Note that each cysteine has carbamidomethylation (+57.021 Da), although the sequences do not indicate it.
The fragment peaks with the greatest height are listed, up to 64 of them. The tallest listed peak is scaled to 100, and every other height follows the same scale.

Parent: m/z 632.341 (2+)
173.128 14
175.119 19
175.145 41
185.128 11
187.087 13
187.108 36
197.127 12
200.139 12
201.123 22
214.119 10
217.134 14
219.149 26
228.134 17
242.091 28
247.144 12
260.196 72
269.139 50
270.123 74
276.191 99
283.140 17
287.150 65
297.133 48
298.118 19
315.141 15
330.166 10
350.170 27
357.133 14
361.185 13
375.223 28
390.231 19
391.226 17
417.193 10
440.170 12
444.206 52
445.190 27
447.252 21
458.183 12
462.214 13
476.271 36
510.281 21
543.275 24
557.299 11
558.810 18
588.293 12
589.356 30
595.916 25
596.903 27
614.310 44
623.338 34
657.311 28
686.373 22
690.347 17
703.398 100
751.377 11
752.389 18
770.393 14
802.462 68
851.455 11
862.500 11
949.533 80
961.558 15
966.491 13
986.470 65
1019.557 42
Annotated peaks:
703.398: y6
949.533: y8
260.196: y2
802.462: y7
986.470: b8-H2O
287.150: a2
444.206: b3-H2O
297.133: b2-H2O
476.271: y4
623.338: prec-H2O++
589.356: y5
657.311: b5-H2O
375.223: y3
445.190: b3-NH3
219.149: internal FV-CO
543.275: b4-H2O
686.373: y6-NH3
298.118: b2-NH3
228.134: internal NL
315.141: b2
770.393: b6-H2O
361.185: internal FVN
462.214: b3
200.139: internal NL-CO
247.144: internal FV
214.119: internal VN
330.166: internal LTD
Hits:
- QWFVNLTDIK	99%
Modifications: none
Matched intensity: 52%
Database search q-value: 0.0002
Observed mass: 1262.667 Da
Residues whose order the peaks leave open: Q1-W2, I9-K10

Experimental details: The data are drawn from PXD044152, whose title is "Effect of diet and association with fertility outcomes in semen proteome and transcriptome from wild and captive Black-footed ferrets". The sample derives from Mustela nigripes. Semen from wild and captive black-footed ferrets kept on different diets (wild prairie dog diet, control horsemeat diet, vitamin E supplemented diet, carcass diet) was profiled by proteomics and transcriptomics to explore links between diet, captivity and fertility. For proteomics, semen from animals of the same diet group was pooled because protein amounts were small. Sample conditions: material: semen (pooled by diet group); method: C18 nanoLC 60 min, Orbitrap Exploris 480, data-dependent acquisition. Digestion enzyme: trypsin.